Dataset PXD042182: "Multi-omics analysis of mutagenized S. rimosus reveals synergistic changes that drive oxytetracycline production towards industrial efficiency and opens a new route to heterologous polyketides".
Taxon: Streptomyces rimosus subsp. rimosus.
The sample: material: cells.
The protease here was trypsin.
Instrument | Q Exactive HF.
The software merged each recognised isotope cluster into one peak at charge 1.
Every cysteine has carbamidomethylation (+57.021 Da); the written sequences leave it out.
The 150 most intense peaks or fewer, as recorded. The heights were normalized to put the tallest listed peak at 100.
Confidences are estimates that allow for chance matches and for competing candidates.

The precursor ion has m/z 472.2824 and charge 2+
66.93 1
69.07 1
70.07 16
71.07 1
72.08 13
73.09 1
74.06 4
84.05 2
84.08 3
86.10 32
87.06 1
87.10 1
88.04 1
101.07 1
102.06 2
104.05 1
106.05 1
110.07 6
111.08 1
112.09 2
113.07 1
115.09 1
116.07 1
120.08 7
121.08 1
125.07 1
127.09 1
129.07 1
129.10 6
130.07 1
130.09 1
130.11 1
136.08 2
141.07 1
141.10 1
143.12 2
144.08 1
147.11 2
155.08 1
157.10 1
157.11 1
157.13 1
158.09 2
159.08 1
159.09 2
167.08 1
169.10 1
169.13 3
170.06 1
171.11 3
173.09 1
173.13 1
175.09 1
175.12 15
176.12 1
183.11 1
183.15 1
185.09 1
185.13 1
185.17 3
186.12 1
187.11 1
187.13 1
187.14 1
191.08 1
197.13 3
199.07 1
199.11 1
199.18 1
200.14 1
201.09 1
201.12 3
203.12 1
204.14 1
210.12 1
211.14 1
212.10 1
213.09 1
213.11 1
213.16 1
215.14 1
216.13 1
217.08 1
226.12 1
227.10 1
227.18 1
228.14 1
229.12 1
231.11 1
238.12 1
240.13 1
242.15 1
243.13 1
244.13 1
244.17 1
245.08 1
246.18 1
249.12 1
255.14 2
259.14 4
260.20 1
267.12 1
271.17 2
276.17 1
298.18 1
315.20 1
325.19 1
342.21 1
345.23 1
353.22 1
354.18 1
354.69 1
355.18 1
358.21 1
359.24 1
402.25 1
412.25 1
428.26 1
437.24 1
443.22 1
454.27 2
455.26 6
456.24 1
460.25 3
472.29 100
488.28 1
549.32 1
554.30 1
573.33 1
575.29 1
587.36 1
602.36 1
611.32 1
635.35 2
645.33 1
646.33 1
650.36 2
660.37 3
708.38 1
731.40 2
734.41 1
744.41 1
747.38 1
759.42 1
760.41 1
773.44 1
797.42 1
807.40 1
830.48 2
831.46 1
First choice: IGLSLPSTR
Estimated confidence: high
Close rivals: none close
Monoisotopic mass: 942.5498 Da
Precursor mass error: +0.4 ppm
Bonds covered: 7 of 8
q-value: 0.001
Organism: Streptomyces rimosus
Precursor neutral mass: 942.550 Da
Residues whose order the peaks leave open: P6-S7
Interpreted peaks: 175.12 y1+, 276.17 y2+, 460.25 y4+, 573.33 y5+, 660.37 y6+, 830.48 y8+, 171.11 b2+, 157.11 y1-H2O+, 158.09 y1-NH3+, 259.14 y2-NH3+, 443.22 y4-NH3+, 353.22 b4-H2O+, 143.12 a2+, 472.29 precursor++, 298.18 int. SLP, 70.07 immonium P, 74.06 immonium T, 86.10 immonium L/I, 112.09 immonium R-NH3, 71.07 immonium P iso1, 87.10 immonium L/I iso1, 176.12 y1+ iso1